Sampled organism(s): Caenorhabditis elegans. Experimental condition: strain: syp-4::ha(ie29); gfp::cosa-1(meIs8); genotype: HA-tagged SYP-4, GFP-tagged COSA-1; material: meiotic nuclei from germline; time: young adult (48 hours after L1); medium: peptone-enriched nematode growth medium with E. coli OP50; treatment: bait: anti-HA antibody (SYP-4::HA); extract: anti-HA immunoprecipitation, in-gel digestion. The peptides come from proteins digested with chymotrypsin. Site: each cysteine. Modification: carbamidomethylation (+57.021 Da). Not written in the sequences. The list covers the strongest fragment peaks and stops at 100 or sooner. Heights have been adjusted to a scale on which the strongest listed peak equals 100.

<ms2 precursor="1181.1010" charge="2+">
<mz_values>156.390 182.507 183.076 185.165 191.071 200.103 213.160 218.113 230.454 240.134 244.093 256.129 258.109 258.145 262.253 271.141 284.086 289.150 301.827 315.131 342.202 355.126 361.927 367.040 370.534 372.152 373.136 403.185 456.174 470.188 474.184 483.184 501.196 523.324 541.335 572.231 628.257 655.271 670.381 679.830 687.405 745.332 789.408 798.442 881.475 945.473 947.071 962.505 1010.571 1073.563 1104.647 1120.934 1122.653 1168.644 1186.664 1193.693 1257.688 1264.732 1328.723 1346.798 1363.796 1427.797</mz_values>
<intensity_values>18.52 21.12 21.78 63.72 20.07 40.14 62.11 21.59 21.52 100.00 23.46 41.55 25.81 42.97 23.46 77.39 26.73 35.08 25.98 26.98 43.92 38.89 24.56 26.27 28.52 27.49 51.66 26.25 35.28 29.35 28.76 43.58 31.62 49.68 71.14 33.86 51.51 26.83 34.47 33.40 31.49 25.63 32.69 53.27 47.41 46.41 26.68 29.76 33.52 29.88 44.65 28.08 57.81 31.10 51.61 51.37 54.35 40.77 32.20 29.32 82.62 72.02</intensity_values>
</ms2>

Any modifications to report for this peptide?
Yep: oxidation on M8.

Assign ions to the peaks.
| m/z | ion |
|---|---|
| 289.150 | y3 +QAA |
| 213.160 | b2 +LV |
| 342.202 | b3 +E |
| 541.335 | b5 +KA |
| 670.381 | b6 +E |
| 798.442 | b7 +Q |
| 945.473 | b8 +M(ox) |
| 1073.563 | b9 +K |
| 1186.664 | b10 +I |
| 1257.688 | b11 +A |
| 1328.723 | b12 +A |
| 1427.797 | b13 +V |
| 271.141 | y3-H2O |
| 523.324 | b5-H2O |
| 881.475 | b8-CH4SO |
| 1122.653 | b10-CH4SO |
| 1168.644 | b10-H2O |
| 1193.693 | b11-CH4SO |
| 1264.732 | b12-CH4SO |
| 1363.796 | b13-CH4SO |
| 185.165 | a2 |
| 244.093 | int GDA |
| 258.109 | int AEG |
| 315.131 | int DAQ |
| 372.152 | int GDAQ |
| 373.136 | int AEGD |
| 403.185 | int TTAE |

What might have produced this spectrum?
1) LVEKAEQM(ox)KIAAVTTAEGDAQAA (prob. 98%)

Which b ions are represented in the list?
b2, b3, b5, b6, b7, b8, b9, b10, b11, b12 and b13.

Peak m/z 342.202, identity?
The signal at m/z 342.202 is annotated b3: the first 3 residues (LVE), charge 1+.

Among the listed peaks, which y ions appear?
y3.

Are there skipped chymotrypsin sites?
1 (after L1).